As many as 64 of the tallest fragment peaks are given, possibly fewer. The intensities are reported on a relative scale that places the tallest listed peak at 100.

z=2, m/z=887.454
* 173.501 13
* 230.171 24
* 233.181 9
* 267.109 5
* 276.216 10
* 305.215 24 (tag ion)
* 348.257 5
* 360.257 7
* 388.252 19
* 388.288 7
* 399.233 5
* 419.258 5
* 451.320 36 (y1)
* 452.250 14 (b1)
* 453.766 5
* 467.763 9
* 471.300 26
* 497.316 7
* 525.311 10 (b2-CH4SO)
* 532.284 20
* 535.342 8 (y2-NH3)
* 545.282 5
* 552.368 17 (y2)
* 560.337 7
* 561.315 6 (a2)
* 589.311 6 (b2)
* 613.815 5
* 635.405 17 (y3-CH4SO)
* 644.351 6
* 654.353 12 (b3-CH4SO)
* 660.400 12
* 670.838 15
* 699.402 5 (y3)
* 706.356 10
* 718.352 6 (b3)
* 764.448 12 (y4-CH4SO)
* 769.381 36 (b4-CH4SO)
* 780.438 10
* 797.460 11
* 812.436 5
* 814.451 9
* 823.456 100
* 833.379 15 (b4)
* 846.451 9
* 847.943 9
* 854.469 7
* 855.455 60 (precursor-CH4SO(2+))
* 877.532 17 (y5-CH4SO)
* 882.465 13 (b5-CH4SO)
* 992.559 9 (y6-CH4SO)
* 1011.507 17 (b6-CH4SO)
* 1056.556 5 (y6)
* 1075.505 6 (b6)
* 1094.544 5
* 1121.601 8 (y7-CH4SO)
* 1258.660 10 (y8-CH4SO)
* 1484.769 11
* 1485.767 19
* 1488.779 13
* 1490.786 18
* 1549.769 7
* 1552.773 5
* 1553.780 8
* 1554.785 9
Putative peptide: [TMTpro]-M[Oxidation]HEDIEM[Oxidation]TK[TMTpro]
Confidence in the match: highly likely, 90%
Mods: a TMTpro tag on the N-terminus, oxidation on M1, oxidation on M7 and a TMTpro tag on K9
Intensity explained: 43%
Bond coverage: 7 of 8
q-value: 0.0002
Observed mass: 1772.893 Da

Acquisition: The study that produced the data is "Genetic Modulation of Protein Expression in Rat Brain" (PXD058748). The origin of the sample is Rattus norvegicus. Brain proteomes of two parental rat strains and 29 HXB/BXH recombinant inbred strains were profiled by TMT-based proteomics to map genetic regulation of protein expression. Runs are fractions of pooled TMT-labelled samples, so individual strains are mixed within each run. Recorded for this sample: material: whole brain. Digestion enzyme: trypsin. Spectra were recorded on Orbitrap Fusion using HCD fragmentation.